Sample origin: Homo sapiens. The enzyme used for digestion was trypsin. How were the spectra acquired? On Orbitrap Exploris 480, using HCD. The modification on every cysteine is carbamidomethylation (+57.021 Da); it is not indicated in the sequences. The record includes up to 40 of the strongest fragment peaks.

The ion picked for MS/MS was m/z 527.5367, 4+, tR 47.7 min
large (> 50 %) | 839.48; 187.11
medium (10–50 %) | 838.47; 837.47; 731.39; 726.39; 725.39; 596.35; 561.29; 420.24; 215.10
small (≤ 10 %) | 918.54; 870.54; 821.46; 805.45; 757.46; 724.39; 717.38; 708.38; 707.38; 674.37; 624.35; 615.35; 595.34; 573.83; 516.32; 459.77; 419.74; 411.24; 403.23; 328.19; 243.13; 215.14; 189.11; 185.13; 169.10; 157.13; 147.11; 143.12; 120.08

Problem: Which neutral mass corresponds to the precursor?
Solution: Applying (m/z − 1.00728) × 4 yields 2106.118 Da.

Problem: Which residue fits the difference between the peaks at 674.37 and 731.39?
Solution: The residue matching the gap of 57.02 is glycine (G), residue mass 57.02.

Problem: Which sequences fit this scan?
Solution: KPEHTLVLLDTEGLGDIEK (confidence 0.99)

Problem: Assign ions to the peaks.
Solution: 147.11 (y1), 169.10 (b3-H2O^2), 403.23 (b7^2), 459.77 (b8^2), 516.32 (b9^2), 561.29 (y5), 573.83 (b10^2), 615.35 (b11-H2O^2), 624.35 (b11^2), 674.37 (y6), 708.38 (b13-H2O^2), 717.38 (b13^2), 731.39 (y7), 805.45 (b7), 918.54 (b8)
Probably co-isolated: DVLETFTVK [z=2] - 215.10 (b2), 328.19 (b3), 595.34 (y5), 724.39 (y6), 837.47 (y7)